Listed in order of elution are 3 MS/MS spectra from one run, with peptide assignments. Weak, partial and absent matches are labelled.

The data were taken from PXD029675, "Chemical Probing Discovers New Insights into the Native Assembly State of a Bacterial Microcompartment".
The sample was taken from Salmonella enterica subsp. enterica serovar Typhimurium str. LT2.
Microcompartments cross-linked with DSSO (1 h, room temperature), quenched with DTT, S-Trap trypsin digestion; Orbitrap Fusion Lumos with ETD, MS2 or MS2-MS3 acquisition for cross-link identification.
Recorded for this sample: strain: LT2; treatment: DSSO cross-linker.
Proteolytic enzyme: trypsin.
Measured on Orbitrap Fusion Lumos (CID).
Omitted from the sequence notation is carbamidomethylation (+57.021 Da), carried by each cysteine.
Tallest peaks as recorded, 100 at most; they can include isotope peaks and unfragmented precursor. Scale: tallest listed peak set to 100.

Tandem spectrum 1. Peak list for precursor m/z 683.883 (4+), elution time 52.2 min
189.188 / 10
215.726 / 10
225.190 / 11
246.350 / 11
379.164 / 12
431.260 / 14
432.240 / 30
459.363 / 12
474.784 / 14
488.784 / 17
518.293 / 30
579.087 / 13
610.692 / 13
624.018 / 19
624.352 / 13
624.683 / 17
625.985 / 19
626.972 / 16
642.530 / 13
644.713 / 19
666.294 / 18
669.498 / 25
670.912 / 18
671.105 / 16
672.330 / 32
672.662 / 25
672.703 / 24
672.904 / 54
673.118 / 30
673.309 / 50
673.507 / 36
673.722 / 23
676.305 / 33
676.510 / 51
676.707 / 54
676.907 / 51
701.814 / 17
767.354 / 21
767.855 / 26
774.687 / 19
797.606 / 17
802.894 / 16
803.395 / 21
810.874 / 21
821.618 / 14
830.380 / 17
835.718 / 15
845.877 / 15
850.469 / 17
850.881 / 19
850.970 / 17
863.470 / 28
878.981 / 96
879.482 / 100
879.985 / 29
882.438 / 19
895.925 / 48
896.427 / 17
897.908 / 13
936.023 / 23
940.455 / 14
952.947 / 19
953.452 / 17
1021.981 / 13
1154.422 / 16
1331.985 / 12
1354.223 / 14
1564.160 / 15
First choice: GGAGHGSLIILGGNDVSDVKRGIEVALK
Confidence: weak, 60%
Identified fragments: 432.24: b10++; 488.78: b11++; 624.02: y18+++; 624.35: y18+++ iso1; 624.68: y18+++ iso2; 850.47: y16++; 850.97: y16++ iso1; 863.47: b10; 878.98: y17++; 879.48: y17++ iso1; 879.99: y17++ iso2

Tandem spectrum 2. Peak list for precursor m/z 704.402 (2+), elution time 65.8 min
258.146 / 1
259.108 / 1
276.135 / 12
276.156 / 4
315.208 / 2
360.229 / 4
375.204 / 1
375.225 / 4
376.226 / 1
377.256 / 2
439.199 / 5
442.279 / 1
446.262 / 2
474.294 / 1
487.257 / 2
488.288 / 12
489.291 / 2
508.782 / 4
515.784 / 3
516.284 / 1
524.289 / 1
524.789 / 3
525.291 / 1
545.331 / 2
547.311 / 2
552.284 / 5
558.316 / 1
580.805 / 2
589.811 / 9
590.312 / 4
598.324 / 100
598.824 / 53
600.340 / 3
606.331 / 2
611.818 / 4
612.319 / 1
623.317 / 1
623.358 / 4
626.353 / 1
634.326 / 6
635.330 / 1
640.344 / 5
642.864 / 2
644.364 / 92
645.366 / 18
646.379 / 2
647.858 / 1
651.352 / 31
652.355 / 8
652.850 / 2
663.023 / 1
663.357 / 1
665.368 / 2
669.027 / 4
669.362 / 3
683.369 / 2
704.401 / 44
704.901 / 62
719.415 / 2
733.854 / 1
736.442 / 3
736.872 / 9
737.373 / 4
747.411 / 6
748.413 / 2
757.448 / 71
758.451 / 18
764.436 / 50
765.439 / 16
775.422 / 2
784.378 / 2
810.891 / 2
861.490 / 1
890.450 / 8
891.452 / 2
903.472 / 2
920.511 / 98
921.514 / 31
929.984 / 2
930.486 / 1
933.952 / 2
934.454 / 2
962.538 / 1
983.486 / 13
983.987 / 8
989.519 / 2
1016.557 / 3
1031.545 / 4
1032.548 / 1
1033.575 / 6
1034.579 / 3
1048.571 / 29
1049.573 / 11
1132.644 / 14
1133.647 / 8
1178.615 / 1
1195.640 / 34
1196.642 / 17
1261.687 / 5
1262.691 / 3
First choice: LVFQYLPTAVEK
Confidence: strong, 90%
Chemical formula: C68H106N14O18
Identified fragments: 258.15: y2-H2O; 276.14: int FQ; 276.16: y2; 360.23: b3; 375.20: int VFQ; 375.23: y3; 376.23: y3 iso1; 439.20: int FQY; 446.26: y4; 488.29: b4; 489.29: b4 iso1; 515.78: y9-H2O++; 516.28: y9-H2O++ iso1; 524.79: y9++; 525.29: y9++ iso1; 547.31: y5; 552.28: int FQYL; 589.81: y10-NH3++; 590.31: y10-NH3++ iso1; 598.32: y10++; 598.82: y10++ iso1; 623.36: a5; 626.35: y6-H2O; 634.33: b5-NH3; 635.33: b5-NH3 iso1; 644.36: y6; 645.37: y6 iso1; 647.86: y11++; 651.35: b5; 652.36: b5 iso1; 704.40: precursor++; 704.90: precursor++ iso1; 736.44: a6; 747.41: b6-NH3; 748.41: b6-NH3 iso1; 757.45: y7; 758.45: y7 iso1; 764.44: b6; 765.44: b6 iso1; 861.49: b7; 920.51: y8; 921.51: y8 iso1; 962.54: b8; 1016.56: b9-NH3; 1031.55: y9-NH3; 1032.55: y9-NH3 iso1; 1033.58: b9; 1034.58: b9 iso1; 1048.57: y9; 1049.57: y9 iso1; 1132.64: b10; 1133.65: b10 iso1; 1178.62: y10-NH3; 1195.64: y10; 1196.64: y10 iso1; 1261.69: b11; 1262.69: b11 iso1

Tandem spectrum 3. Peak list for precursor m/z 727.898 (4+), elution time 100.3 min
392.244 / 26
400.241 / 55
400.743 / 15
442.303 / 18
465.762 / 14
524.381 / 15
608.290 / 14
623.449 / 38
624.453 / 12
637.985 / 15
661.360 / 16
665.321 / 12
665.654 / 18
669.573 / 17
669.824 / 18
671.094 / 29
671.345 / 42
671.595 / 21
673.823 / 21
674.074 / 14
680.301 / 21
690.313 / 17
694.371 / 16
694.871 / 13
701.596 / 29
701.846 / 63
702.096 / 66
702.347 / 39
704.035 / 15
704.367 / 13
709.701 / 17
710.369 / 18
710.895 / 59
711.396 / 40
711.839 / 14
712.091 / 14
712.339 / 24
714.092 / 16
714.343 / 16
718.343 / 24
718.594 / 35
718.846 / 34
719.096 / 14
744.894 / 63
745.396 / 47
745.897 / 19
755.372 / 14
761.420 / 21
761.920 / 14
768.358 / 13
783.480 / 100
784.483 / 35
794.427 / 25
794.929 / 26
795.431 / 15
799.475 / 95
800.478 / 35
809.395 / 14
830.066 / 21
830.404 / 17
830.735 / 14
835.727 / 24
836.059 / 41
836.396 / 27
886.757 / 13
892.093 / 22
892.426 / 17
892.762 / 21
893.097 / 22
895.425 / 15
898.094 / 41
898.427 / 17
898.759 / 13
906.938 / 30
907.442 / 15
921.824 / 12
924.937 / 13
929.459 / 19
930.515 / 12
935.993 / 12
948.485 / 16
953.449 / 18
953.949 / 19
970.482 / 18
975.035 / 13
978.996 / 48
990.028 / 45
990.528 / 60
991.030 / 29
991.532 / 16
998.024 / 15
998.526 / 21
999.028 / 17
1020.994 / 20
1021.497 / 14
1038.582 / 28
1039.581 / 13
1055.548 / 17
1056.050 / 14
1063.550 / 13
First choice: LLIALVNADDPWVTSEQLMPM[Oxidation]LPVVK
Confidence: weak, 60%
Lower-ranked matches: LLIALVNADDPWVTSEQLM[Oxidation]PMLPVVK - very weak, 25%
Identified fragments (first sequence): 400.24: y7++; 400.74: y7++ iso1; 442.30: y4; 465.76: y8++; 524.38: b5; 623.45: b6; 624.45: b6 iso1; 694.37: y12++; 694.87: y12++ iso1; 744.89: y13++; 745.40: y13++ iso1; 745.90: y13++ iso2; 794.43: y14++; 794.93: y14++ iso1; 795.43: y14++ iso2; 799.48: y7; 800.48: y7 iso1; 930.52: y8; 935.99: y16++; 1038.58: b10; 1039.58: b10 iso1